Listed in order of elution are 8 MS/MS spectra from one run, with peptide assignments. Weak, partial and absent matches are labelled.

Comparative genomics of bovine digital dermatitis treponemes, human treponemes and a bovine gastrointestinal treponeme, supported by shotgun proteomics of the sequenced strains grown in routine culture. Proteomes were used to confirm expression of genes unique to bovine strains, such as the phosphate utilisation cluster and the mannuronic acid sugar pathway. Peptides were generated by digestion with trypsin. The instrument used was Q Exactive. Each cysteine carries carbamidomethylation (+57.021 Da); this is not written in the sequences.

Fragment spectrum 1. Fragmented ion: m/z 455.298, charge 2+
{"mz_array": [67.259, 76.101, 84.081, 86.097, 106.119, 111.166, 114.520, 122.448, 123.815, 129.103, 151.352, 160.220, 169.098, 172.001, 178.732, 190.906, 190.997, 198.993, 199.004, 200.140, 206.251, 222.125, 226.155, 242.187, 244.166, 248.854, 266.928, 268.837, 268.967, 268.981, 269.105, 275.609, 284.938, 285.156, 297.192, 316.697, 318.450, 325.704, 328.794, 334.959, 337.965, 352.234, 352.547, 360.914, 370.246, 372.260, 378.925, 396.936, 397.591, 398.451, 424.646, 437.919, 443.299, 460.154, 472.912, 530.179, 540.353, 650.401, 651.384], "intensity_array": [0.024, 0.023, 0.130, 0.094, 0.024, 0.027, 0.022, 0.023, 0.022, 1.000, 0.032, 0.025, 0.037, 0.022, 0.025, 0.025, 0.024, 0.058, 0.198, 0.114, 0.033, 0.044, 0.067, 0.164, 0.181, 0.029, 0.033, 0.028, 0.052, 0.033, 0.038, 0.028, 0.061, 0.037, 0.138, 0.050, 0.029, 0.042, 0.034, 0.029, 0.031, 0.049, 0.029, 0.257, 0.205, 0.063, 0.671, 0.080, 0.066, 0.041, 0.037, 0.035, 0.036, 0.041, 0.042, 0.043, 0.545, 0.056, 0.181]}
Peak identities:
y2 +PK	244.166
y3 +K	372.260
y4 +A	443.299
y5 +P	540.353
b2 +LK	242.187
b3 +Q	370.246
y1-H2O	129.103
y2-H2O	226.155
y6-NH3	651.384
b3-H2O	352.234
int(PAK)	297.192
imm K-NH3	84.081
imm L/I	86.097
Plausible peptides:
1. LKQPAKPK [99%]
Calculated monoisotopic mass: 908.5807 Da

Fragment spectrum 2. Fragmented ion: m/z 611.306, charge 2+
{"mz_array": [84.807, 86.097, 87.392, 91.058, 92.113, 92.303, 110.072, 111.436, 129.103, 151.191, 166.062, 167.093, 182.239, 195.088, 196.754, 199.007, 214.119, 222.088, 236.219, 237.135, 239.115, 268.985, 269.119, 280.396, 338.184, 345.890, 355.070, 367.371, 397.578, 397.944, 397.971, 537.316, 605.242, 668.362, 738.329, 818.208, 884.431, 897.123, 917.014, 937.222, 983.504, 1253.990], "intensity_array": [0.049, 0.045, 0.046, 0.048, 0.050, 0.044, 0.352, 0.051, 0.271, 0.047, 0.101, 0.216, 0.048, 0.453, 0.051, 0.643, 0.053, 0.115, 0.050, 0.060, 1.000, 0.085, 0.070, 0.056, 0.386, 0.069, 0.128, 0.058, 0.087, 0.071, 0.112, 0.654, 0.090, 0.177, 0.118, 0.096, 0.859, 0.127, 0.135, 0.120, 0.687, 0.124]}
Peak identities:
y5	537.316
y6 +M	668.362
y8 +SE	884.431
y9 +V	983.504
b2 +TH	239.115
b3 +V	338.184
y1-H2O	129.103
int(GH-CO)	167.093
int(GH)	195.088
int(HV)	237.135
imm H	110.072
Plausible peptides:
1. THVSEMPVGHK [90%]
Calculated monoisotopic mass: 1220.5972 Da

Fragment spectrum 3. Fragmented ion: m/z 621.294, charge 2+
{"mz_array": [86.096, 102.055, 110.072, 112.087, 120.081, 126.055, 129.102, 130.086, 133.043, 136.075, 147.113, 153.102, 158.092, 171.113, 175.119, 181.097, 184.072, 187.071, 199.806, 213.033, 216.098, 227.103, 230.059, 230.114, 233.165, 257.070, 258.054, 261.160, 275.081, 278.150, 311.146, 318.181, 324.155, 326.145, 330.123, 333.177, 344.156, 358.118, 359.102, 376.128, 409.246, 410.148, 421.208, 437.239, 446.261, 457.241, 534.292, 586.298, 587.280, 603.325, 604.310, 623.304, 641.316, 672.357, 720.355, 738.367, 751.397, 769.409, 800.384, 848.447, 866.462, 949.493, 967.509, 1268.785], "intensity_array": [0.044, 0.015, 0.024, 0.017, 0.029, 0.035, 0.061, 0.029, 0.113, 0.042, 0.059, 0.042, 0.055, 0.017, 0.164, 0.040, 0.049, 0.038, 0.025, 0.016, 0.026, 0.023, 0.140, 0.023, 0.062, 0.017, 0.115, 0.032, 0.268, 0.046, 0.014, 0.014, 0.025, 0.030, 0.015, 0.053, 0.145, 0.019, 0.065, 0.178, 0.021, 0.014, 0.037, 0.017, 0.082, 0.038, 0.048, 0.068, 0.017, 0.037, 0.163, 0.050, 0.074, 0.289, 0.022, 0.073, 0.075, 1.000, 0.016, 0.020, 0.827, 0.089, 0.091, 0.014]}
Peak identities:
y1 +K	147.113
y3 +GE	333.177
y4 +I	446.261
y6 +PE	672.357
y7 +P	769.409
y8 +P	866.462
y9 +T	967.509
b2 +CN	275.081
b3 +T	376.128
y1-H2O	129.102
y1-NH3	130.086
y7-H2O	751.397
y8-H2O	848.447
y9-H2O	949.493
b2-H2O	257.070
b2-NH3	258.054
b3-H2O	358.118
b3-NH3	359.102
a1	133.043
int(IG)	171.113
int(GE)	187.071
int(NT)	216.098
int(PE)	227.103
int(PPE)	324.155
int(PPPE)	421.208
int(PPEI)	437.239
int(PPPEI)	534.292
int(PPEIGE)	623.304
imm L/I	86.096
imm E	102.055
Plausible peptides:
1. CNTPPPEIGEK [99%]
Calculated monoisotopic mass: 1240.5758 Da

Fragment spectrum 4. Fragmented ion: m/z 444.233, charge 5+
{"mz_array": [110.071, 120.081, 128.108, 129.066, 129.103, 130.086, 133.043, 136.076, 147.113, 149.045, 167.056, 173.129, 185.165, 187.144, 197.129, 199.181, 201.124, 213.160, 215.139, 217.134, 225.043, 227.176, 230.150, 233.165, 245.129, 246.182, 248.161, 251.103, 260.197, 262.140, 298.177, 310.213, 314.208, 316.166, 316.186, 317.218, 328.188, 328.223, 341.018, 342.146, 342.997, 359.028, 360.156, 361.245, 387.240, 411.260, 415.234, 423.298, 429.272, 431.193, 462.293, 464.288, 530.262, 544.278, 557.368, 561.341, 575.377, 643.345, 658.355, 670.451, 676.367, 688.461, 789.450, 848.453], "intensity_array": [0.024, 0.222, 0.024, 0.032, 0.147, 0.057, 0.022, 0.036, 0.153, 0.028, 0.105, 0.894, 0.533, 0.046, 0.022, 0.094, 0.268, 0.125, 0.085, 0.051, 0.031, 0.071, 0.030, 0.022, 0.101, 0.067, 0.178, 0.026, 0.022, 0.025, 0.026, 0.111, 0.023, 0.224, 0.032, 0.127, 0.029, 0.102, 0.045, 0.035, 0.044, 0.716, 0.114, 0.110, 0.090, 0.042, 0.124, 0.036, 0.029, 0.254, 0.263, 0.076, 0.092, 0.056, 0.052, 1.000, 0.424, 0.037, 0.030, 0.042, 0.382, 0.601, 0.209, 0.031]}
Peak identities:
y1 +K	147.113
y2 +D	262.140
y7	848.453
y1-H2O	129.103
y1-NH3	130.086
y9-H2O^2	544.278
b4-NH3^2	217.134
imm H	110.071
imm F	120.081
imm C(cam)	133.043
Plausible peptides:
1. KHLAEICFLEQPFVKDDK [50%]
Probably mixed in: SLILTLTK/2 at m/z 444.79, with b2 201.124, y2 248.161, b3 314.208, y3 361.245, y4 462.293, y5 575.377, y6 688.461

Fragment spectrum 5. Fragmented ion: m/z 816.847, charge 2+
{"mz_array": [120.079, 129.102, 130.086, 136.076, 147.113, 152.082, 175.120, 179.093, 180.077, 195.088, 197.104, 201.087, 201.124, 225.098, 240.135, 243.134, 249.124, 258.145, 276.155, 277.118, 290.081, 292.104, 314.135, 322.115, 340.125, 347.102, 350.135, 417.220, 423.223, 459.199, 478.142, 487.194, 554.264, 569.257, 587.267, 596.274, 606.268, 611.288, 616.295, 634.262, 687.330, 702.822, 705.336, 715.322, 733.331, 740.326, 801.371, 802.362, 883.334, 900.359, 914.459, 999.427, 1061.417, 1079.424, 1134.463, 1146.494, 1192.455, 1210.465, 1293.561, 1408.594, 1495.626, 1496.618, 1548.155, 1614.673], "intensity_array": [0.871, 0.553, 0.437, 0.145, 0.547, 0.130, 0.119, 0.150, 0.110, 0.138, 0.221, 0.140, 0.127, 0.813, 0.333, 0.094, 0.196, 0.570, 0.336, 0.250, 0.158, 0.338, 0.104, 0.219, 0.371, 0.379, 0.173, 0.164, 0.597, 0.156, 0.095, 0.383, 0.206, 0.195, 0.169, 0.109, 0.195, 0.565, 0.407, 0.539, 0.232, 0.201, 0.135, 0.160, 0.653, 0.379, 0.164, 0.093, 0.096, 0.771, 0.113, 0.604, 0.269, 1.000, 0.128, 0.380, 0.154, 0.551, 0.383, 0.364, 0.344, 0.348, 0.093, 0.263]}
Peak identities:
y1 +K	147.113
y2 +E	276.155
y3 +F	423.223
y4 +M	554.264
y5 +G	611.288
y6 +E	740.326
y7 +C	900.359
y8 +V	999.427
y9 +F	1146.494
y10 +F	1293.561
y11 +D	1408.594
y12 +S	1495.626
b2 +HS	225.098
b3 +D	340.125
b4 +F	487.194
b5 +F	634.262
b6 +V	733.331
b9 +CEG	1079.424
b10 +M	1210.465
y1-H2O	129.102
y1-NH3	130.086
y2-H2O	258.145
y7-NH3	883.334
b3-H2O	322.115
b6-H2O	715.322
b9-H2O	1061.417
b10-H2O	1192.455
a2	197.104
a4	459.199
a5	606.268
a6	705.336
int(FE-CO)	249.124
int(FE)	277.118
int(CE)	290.081
int(CEG)	347.102
int(SDF)	350.135
int(CEGM)	478.142
imm F	120.079
y12 M+1	1496.618
Plausible peptides:
1. HSDFFVCEGMFEK [99%]
Calculated monoisotopic mass: 1631.6749 Da

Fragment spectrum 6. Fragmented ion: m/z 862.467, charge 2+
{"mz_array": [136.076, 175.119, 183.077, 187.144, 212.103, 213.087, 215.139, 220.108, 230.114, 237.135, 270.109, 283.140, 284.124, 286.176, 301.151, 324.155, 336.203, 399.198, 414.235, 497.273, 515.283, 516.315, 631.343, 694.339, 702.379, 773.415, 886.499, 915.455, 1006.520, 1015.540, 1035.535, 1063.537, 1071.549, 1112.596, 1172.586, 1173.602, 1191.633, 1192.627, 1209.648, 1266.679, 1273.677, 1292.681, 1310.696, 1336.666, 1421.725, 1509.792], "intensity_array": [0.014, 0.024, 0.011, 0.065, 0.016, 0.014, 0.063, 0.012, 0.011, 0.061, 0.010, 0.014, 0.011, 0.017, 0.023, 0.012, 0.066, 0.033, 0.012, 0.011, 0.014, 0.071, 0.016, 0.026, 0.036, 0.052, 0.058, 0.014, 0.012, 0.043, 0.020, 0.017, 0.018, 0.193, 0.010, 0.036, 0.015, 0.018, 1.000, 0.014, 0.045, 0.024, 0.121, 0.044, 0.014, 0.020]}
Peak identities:
y1 +R	175.119
y4 +IVE	516.315
y5 +D	631.343
y6 +A	702.379
y7 +A	773.415
y8 +L	886.499
y9 +E	1015.540
y10 +P	1112.596
y11 +P	1209.648
y12 +T	1310.696
y14 +AQ	1509.792
b2 +TL	215.139
b3 +A	286.176
b4 +Q	414.235
b5 +T	515.283
y11-H2O	1191.633
y11-NH3	1192.627
y12-H2O	1292.681
y13-NH3	1421.725
b5-H2O	497.273
a2	187.144
int(QT-H2O)	212.103
int(QT)	230.114
int(AQT-H2O)	283.140
int(AQT)	301.151
int(PPE)	324.155
Plausible peptides:
1. TLAQTPPELAADIVER [99%]
Calculated monoisotopic mass: 1722.9152 Da

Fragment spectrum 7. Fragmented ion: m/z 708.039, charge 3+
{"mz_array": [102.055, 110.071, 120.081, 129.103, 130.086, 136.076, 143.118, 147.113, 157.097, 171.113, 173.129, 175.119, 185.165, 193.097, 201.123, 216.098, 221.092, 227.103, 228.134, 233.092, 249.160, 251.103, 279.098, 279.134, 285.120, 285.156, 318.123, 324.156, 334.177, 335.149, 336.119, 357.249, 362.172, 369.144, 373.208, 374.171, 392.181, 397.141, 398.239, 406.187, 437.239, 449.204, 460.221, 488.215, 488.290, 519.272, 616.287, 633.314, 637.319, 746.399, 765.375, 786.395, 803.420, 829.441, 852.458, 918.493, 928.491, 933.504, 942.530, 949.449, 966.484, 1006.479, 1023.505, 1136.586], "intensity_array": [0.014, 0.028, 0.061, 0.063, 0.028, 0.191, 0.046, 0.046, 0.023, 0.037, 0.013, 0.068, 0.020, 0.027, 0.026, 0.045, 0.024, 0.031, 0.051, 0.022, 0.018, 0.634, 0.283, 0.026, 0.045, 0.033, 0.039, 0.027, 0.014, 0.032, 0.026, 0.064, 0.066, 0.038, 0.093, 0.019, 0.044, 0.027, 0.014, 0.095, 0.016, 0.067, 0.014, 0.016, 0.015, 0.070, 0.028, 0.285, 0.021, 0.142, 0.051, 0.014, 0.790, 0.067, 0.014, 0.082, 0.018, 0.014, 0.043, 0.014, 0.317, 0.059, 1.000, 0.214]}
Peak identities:
y1 +K	147.113
y3 +PE	373.208
y8	829.441
y9 +I	942.530
b2 +TN	216.098
y1-H2O	129.103
y1-NH3	130.086
b3-H2O	285.120
imm E	102.055
Plausible peptides:
1. TNSLPPELAEQIGLNATPEK [90%]
Calculated monoisotopic mass: 2121.0954 Da
Probably mixed in: AVINVTSEIMPLK/2 at m/z 707.90, with b2 171.113, y3 357.249, b4 398.239, y4 488.290, y8 918.493

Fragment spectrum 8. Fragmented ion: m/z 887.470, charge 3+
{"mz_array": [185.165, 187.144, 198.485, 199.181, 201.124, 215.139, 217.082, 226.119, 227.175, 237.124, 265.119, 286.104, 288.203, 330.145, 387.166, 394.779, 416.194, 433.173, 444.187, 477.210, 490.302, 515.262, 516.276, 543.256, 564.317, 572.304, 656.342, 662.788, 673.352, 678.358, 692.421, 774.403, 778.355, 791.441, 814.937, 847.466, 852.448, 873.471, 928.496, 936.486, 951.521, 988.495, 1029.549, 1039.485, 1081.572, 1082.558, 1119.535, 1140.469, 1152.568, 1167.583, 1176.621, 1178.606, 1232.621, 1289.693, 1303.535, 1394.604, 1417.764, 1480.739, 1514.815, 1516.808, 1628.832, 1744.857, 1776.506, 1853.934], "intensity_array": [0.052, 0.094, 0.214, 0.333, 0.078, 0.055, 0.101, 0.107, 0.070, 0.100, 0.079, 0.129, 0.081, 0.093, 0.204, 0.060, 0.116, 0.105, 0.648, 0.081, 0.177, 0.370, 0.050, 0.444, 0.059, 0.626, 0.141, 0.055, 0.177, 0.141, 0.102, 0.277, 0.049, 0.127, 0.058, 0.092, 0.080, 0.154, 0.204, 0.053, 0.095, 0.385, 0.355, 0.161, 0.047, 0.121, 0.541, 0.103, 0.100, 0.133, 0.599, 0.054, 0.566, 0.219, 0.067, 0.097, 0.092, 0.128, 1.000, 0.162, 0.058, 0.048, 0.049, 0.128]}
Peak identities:
y2 +LR	288.203
y4 +FE	564.317
y5 +N	678.358
y6 +L	791.441
y7 +H	928.496
y8 +T	1029.549
y9 +F	1176.621
y10 +I	1289.693
y11 +Q	1417.764
y12 +P	1514.815
y13 +N	1628.832
y13^2	814.937
b2 +LI	227.175
y6-NH3	774.403
y15-NH3	1853.934
b20-NH3^2	1178.606
a2	199.181
Plausible peptides:
1. LISESFIQNNPQIFTHLNFELR [99%]
Calculated monoisotopic mass: 2659.3758 Da